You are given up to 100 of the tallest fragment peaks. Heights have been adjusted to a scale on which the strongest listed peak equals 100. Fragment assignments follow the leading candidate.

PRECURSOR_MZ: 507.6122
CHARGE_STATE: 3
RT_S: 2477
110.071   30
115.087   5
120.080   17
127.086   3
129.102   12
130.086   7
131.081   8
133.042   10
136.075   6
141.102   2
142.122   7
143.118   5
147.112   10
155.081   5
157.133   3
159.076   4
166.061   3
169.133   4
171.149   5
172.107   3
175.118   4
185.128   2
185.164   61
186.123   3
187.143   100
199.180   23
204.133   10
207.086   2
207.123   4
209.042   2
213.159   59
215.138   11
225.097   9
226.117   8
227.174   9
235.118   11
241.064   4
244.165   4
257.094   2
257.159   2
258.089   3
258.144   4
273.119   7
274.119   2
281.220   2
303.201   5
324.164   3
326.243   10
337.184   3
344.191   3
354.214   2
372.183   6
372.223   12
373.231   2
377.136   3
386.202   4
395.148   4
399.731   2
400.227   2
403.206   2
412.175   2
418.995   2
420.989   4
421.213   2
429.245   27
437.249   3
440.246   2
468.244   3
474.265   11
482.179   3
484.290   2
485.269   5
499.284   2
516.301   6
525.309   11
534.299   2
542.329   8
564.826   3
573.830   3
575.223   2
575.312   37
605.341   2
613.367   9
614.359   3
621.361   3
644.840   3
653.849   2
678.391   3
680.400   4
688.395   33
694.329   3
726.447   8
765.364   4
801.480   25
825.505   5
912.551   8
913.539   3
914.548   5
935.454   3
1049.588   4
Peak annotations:
y1: 147.112
y3: 372.223
y4: 429.245
y5: 542.329
y6: 613.367
y7: 726.447
y8: 825.505
y9: 912.551
y10(2+): 525.309
y11(2+): 573.830
y12(2+): 653.849
b2: 215.138
b11(2+): 575.312
y1-H2O: 129.102
y1-NH3: 130.086
y2-H2O: 257.159
y2-NH3: 258.144
y3-H2O: 354.214
y10-H2O(2+): 516.301
y11-H2O(2+): 564.826
y12-H2O(2+): 644.840
a2: 187.143
HSV internal: 324.164
C[+57.0215]PH internal: 395.148
HSVI internal: 437.249
C[+57.0215]PHS internal: 482.179
PHSVI internal: 534.299
PHSVIA internal: 605.341
Imm-H: 110.071
Imm-C(cam): 133.042
Putative peptide: TIC[+57.0215]PHSVIAIGPQK
Confidence: high
Molecular formula: C67H113N19O19S
Calculated mass: 1519.8181 Da
Error: -2.2 ppm
Matched intensity: 42%
Backbone bonds with an ion: 11 of 13
Precursor neutral mass: 1519.815 Da
Order not fixed by the main ion series: T1-I2, P12-Q13

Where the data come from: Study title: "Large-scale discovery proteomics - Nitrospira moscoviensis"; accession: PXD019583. Source organism: Nitrospira moscoviensis. Recorded for this sample: run type: fraction series; strain: M-1; genome: NZ_CP011801.1; material: cells; medium: NOB mineral salts medium with nitrite; setting: membrane bioreactor, steady state; extract: soluble protein fraction, high pH reversed-phase fractionated; fraction: high pH fraction 6. The protein sample was treated with trypsin for digestion. Instrument of acquisition: Q Exactive.